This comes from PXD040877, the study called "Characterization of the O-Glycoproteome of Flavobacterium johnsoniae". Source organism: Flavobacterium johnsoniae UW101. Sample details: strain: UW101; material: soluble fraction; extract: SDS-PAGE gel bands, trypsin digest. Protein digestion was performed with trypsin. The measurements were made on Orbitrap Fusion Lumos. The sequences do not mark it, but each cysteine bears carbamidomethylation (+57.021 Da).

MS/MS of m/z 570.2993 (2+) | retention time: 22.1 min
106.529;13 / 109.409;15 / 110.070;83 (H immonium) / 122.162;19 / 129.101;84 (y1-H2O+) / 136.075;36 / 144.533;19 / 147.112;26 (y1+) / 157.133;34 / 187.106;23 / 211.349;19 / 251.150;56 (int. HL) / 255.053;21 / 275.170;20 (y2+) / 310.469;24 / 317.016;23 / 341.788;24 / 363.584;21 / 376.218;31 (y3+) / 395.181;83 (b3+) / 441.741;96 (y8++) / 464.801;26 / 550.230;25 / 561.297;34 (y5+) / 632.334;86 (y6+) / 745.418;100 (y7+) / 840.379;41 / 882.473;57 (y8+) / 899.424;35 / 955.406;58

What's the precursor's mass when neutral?
The value is 1138.584 Da, the product of (m/z − 1.00728) and 2.

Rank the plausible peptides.
AWHLAGQTQK
Estimated confidence: high

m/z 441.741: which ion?
The ion y8++ gives the peak at m/z 441.741; it corresponds to the last 8 residues (HLAGQTQK), charge 2+.